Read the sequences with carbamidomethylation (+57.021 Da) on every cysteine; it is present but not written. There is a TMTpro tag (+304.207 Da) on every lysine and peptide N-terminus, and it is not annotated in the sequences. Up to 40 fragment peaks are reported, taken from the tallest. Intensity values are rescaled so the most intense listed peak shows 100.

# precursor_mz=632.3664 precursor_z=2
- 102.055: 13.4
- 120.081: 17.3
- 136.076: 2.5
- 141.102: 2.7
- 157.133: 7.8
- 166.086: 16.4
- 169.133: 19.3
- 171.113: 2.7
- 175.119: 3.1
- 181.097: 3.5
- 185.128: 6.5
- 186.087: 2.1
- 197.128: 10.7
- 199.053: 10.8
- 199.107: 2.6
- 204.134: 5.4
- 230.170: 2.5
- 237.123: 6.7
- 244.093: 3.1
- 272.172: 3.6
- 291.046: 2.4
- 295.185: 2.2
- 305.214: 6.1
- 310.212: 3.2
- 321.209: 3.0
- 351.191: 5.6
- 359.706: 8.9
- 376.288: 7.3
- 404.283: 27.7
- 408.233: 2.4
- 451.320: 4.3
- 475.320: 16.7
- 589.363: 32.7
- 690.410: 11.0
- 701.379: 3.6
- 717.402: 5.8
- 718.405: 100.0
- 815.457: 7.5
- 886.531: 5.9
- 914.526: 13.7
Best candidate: VANEPVLAF
Conf.: 0.99
Other possibilities: -
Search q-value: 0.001
Protein match: Delta-1-pyrroline-5-carboxylate dehydrogenase, mitochondrial (ALDH4A1, P30038)
Termini: one end was not made by the enzyme
Residues whose order the peaks leave open: none
Assigned peaks:
ion	m/z
b4	718.41
b3	589.36
b1	404.28
PV-CO internal	169.13
immonium F	120.08
b2	475.32
y1	166.09
b6	914.53
immonium E	102.06
a4	690.41
PV internal	197.13
LA-CO internal	157.13
b5	815.46
a1	376.29
y2	237.12
LA internal	185.13
tag ion	305.21
a6	886.53
b4-NH3	701.38
PVL internal	310.21
NE internal	244.09
AN internal	186.09

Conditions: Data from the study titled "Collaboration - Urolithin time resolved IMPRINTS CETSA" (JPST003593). The sample analysed here came from Homo sapiens. The sample: strain: HEK293; material: cells; fraction: 8. Protein digestion was performed with trypsin. Instrument: Q Exactive; fragmentation: HCD.